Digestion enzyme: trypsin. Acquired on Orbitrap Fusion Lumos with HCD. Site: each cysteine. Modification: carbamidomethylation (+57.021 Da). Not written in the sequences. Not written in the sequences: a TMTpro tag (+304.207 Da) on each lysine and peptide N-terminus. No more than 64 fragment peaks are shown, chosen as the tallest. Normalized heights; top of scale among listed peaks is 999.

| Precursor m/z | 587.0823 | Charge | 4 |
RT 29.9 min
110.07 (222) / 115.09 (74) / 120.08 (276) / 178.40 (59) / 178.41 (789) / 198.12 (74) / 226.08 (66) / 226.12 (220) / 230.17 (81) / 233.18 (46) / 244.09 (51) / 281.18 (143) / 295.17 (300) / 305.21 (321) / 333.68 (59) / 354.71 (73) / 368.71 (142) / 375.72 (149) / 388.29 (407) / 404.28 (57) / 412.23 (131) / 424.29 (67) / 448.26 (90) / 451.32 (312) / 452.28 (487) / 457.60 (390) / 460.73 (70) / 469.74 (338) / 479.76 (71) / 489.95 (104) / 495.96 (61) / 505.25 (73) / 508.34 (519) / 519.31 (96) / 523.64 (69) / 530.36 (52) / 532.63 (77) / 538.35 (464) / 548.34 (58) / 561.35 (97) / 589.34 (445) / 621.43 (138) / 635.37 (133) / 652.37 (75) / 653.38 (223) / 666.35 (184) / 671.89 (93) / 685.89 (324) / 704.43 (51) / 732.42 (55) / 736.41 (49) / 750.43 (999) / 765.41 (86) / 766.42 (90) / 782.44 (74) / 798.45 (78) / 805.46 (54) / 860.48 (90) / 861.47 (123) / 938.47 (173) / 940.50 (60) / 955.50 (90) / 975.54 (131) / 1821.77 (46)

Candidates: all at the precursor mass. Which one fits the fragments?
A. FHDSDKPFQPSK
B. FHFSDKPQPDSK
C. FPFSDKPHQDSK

B, i.e. FHFSDKPQPDSK. Matched b and y ions by option: 5 for A, 21 for B and 4 for C.

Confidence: confident, 99%
Annotated peaks: imm(H) 110.07; imm(F) 120.08; int. PQ-CO 198.12; int. PQ 226.12; b2++ 295.17; tag ion 305.21; b3++ 368.71; y4++ 375.72; b4++ 412.23; a1 424.29; y1 451.32; b1 452.28; b6+++ 457.60; b5-H2O++ 460.73; b5++ 469.74; y6-NH3++ 479.76; b7+++ 489.95; int. KP 530.36; b8+++ 532.63; y2 538.35; int. DK 548.34; a2 561.35; b2 589.34; y3-H2O 635.37; y3 653.38; b6++ 685.89; y7++ 704.43; y4-H2O 732.42; b3 736.41; y4 750.43; parent+++ 782.44; b8++ 798.45; y9++ 805.46; y5-H2O 860.48; y5-NH3 861.47; b5 938.47; y6 975.54